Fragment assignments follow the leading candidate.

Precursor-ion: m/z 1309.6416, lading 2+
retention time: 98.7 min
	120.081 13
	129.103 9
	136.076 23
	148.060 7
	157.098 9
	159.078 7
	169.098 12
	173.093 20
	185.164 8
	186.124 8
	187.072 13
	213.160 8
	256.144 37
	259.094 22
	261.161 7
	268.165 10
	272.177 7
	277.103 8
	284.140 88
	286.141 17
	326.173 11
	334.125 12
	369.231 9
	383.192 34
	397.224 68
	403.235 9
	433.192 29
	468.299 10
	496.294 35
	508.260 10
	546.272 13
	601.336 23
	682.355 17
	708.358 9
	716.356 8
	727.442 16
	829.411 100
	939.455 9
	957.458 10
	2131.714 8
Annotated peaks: 829.411: y7, 397.224: internal-PWI, 496.294: internal-PWIV, 383.192: internal-PAVD, 433.192: y4, 136.076: immonium Y, 601.336: b6, 259.094: y2-H2O, 286.141: internal-AVD, 682.355: internal-PWIVGE, 546.272: y5, 334.125: y3, 326.173: internal-DPL, 957.458: y8, 268.165: internal-PAV, 939.455: y8-H2O, 716.356: b7, 277.103: y2, 148.060: y1
Leading candidate: GIYPAVDPLDSTSTMLQPWIVGEE
Confidence: 90%
Modified residues: none
Elemental formula: C118H180N26O39S
Calculated mass: 2617.2622 Da
Error: +2.5 ppm
Explained intensity: 59%
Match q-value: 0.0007
Protein's organism: Marchantia polymorpha
Measured neutral mass: 2617.269 Da
Residues the ladder does not order: G1-V6, P8-L16, P18-W19

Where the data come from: Origin (species): Marchantia polymorpha. Proteins were digested with trypsin. Which instrument and fragmentation? Q Exactive and HCD.